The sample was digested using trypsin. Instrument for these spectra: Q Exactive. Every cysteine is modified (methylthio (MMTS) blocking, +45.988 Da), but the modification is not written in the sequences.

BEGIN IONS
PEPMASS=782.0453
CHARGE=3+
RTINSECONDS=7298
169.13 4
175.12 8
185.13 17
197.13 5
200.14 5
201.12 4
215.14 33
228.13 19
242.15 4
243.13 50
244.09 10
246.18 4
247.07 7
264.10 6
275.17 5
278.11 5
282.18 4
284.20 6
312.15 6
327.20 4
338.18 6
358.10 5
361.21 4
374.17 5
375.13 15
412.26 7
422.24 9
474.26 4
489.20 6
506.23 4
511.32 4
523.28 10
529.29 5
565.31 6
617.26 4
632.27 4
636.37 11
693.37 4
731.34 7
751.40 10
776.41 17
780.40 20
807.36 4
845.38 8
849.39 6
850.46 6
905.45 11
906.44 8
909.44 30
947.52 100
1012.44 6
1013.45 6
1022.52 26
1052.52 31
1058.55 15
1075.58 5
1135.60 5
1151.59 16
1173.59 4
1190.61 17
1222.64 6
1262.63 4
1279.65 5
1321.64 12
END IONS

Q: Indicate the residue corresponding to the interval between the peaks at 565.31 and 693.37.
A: The gap comes to 128.06. The residue that fits is glutamine (Q), residue mass 128.06.

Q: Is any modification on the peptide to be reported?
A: Yes. Modification list: oxidation on M4.

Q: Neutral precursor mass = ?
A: A neutral mass of 2343.114 Da follows from (m/z − 1.00728) × 3.

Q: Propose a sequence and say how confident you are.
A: LQNM[+15.9949]EVNYNSLLESQNLYR
Probability correct: 99%
Other contenders: none

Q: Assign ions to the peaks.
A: 175.12 y(1); 338.18 y(2); 565.31 y(4); 693.37 y(5); 780.40 y(6); 909.44 y(7); 1022.52 y(8); 1135.60 y(9); 1222.64 y(10); 242.15 b(2); 632.27 b(5); 731.34 b(6); 845.38 b(7)

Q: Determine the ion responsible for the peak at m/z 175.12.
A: m/z 175.12 = y(1); the last residue (R), charge 1+.

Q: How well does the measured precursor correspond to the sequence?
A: The theoretical m/z is 782.0461, which gives an error of -1.0 ppm.